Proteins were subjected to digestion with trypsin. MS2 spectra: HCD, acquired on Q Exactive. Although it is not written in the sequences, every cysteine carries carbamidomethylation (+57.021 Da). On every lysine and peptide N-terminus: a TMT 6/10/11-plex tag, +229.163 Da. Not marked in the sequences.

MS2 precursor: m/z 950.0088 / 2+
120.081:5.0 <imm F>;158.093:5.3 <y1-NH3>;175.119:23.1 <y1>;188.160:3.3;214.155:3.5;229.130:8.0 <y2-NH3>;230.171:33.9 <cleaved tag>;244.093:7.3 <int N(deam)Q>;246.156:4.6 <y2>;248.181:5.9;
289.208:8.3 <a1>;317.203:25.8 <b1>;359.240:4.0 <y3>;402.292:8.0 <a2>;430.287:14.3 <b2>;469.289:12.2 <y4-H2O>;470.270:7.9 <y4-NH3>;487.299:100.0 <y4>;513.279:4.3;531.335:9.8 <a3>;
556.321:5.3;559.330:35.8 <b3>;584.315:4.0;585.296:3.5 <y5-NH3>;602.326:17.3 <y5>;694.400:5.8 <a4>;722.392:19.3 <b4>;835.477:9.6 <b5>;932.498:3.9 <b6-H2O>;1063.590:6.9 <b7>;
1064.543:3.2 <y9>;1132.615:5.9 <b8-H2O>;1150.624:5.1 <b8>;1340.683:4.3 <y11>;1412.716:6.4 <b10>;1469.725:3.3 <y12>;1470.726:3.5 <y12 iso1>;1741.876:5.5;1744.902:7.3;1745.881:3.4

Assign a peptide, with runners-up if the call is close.
SLEYLDLSFN(deam)QIAR
Estimated confidence: 0.99

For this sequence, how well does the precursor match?
The expected m/z is 950.0067, making the error +2.2 ppm.

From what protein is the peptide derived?
Lumican (LUM, P51884), residues 185 to 198.

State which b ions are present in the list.
b1, b2, b3, b4, b5, b7, b8 and b10.